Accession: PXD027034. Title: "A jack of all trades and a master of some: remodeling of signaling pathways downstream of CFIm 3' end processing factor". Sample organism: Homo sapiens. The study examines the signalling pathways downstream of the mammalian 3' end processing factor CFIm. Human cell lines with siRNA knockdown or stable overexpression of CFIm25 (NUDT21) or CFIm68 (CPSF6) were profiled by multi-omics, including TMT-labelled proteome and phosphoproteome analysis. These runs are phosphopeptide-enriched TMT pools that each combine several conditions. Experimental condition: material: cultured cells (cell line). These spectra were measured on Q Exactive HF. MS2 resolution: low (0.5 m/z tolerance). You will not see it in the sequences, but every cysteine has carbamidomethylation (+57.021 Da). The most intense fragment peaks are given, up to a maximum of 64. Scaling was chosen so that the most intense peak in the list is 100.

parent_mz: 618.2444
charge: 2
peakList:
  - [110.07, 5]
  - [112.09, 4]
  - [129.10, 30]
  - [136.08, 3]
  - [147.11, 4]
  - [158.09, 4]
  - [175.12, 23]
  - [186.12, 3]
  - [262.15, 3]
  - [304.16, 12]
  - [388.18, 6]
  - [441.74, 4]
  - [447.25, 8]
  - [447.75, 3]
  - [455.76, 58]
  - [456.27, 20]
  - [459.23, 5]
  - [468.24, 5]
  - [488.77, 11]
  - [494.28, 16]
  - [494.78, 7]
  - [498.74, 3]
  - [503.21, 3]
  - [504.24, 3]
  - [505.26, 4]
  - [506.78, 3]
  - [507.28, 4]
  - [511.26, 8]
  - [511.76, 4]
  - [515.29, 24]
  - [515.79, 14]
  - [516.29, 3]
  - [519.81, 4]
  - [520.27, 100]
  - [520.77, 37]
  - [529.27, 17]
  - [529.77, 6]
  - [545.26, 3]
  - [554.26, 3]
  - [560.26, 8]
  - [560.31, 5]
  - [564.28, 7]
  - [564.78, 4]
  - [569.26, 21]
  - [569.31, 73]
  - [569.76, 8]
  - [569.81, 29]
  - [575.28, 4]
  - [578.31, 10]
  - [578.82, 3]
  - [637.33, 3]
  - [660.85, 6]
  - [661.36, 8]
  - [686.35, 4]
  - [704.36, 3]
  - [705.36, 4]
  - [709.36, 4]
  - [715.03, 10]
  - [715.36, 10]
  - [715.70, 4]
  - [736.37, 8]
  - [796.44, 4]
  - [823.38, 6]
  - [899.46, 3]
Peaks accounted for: none made
Ranked matches: none found
Neutral mass: 1234.474 Da